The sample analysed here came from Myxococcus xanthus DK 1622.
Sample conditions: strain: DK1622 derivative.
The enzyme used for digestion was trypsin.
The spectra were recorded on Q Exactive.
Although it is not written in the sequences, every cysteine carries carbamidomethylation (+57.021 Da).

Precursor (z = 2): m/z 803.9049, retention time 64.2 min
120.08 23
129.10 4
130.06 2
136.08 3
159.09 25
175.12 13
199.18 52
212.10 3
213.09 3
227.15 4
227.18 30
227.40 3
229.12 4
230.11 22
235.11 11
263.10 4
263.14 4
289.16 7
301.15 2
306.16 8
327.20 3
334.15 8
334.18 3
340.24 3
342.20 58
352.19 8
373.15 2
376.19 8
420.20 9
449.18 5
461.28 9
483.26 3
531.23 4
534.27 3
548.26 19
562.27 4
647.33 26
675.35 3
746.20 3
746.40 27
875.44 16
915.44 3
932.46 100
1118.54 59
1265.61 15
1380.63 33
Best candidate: ILDFWGEVVQMNR
How sure: secure
Modifications: none
Chemical formula: C73H111N19O20S
Calculated monoisotopic mass: 1605.7973 Da
Precursor error: -1.3 ppm
Bonds covered: 11 of 12
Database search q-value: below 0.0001
Source protein: Patatin-like phospholipase family protein (MXAN_4295, Q1D4F3)
Location: 74-86
Protein's organism: Myxococcus xanthus
Observed mass: 1605.795 Da
Order not shown by the fragments: none
What each peak is:
175.12,y1
289.16,y2
420.20,y3
548.26,y4
647.33,y5
746.40,y6
875.44,y7
932.46,y8
1118.54,y9
1265.61,y10
1380.63,y11
227.18,b2
342.20,b3
675.35,b5
531.23,y4-NH3
915.44,y8-NH3
199.18,a2
229.12,int. LD
235.11,int. DF-CO
263.10,int. DF
327.20,int. VVQ
373.15,int. WGE
376.19,int. LDF
449.18,int. DFW
120.08,imm(F)
159.09,imm(W)